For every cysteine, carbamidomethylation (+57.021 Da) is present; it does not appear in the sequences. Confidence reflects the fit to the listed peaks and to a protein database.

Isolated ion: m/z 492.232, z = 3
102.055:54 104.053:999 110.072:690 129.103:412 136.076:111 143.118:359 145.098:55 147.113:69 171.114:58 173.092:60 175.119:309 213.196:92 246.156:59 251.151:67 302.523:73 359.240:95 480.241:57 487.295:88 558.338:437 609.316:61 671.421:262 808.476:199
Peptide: MGDM[Oxidation]SEHIAQLAR (prob. 50%); M[Oxidation]GDMSEHIAQLAR (prob. 45%)
Annotation, taking the likeliest candidate:
ion	m/z
imm(E)	102.055
imm(M)	104.053
imm(H)	110.072
y1	175.119
y2	246.156
int. HI	251.151
y3	359.240
y4	487.295
y5	558.338
y6	671.421
y7	808.476

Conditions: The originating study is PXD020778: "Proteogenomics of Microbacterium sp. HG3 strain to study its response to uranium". The analysed material came from Microbacterium sp. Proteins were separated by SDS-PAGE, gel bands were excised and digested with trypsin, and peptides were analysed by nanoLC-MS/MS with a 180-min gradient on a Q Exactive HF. The sample: strain: HG3. Enzymatic digestion was performed using trypsin. MS used: Q Exactive HF.